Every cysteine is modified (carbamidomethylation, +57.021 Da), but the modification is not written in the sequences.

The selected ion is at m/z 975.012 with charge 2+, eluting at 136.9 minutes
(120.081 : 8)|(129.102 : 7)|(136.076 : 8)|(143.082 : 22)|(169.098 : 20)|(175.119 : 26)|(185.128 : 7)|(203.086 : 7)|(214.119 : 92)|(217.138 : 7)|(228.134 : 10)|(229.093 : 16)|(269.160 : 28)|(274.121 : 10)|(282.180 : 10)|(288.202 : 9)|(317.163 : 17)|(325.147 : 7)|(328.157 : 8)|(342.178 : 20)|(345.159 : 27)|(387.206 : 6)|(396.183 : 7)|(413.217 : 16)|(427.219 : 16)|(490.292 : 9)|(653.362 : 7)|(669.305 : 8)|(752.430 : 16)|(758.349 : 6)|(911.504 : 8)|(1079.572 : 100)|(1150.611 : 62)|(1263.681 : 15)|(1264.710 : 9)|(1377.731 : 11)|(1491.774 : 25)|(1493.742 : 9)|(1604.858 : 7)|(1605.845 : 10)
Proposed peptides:
#1 AAAMINNLAPTEVYTTLR (prob. 99%)
Chemical formula: C85H141N23O27S | Share of listed intensity explained: 84% | Bond coverage: 13 of 17 | Protein: peptidoglycan lytic exotransglycosylase (mltC, B4EUQ6) | Protein positions: 316-333
Explained peaks:
175.119  y1 +R
288.202  y2 +L
490.292  y4 +TT
653.362  y5 +Y
752.430  y6 +V
1079.572  y9 +PTE
1150.611  y10 +A
1263.681  y11 +L
1377.731  y12 +N
1491.774  y13 +N
1604.858  y14 +I
143.082  b2 +AA
214.119  b3 +A
345.159  b4 +M
669.305  b7-17
317.163  a4
169.098  int AP
185.128  int LA
203.086  int AM
228.134  int IN
229.093  int NN
274.121  int AAM
282.180  int LAP
342.178  int INN
387.206  int AAMI
413.217  int NNLA
427.219  int PTEV
136.076  Y immonium

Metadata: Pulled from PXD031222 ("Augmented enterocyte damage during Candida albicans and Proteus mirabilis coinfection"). The study's record names Candida albicans and Proteus mirabilis HI4320. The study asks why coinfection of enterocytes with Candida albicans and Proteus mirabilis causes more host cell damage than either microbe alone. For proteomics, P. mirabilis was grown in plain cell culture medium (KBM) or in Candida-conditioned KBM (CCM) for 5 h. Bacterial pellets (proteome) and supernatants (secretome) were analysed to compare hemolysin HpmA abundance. Sample conditions: strain: HI4320; medium: KBM cell culture medium; treatment: none (unconditioned medium); time: 5 h. Digest: trypsin. Instrument | Q Exactive HF.